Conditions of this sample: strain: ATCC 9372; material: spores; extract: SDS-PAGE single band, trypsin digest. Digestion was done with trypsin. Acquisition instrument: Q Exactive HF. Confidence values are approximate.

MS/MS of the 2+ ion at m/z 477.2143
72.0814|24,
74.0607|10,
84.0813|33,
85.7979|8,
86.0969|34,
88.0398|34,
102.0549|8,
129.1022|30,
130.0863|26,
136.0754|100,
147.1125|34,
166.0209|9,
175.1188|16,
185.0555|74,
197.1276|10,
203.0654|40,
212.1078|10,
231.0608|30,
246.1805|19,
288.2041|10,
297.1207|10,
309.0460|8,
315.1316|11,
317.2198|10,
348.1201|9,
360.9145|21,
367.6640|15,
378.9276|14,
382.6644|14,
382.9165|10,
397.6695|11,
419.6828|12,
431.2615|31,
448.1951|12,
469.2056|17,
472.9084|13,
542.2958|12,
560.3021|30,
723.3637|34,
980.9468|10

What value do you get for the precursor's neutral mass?
With 1.00728 as the proton mass, (m/z − 1.00728) × 2 = 952.414 Da.

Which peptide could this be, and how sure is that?
DDYENAVK - firm, 99%

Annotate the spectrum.
ion	m/z
imm(V)	72.0814
imm(K-NH3)	84.0813
a1	88.0398
imm(E)	102.0549
y1-H2O	129.1022
y1-NH3	130.0863
imm(Y)	136.0754
y1	147.1125
a2	203.0654
b2	231.0608
y2	246.1805
int(ENA-H2O)	297.1207
int(ENA)	315.1316
y3	317.2198
y4	431.2615
y5-H2O	542.2958
y5	560.3021
y6	723.3637

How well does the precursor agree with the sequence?
Referenced to the computed m/z of 477.2142, the error is +0.3 ppm.

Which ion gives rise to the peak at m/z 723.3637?
m/z 723.3637: y6, the last 6 residues (YENAVK), charge 1+.

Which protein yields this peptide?
YsdC (BATR1942_12190, A0ABN3ZCD1), residues 334 to 341.

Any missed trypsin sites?
The peptide contains none.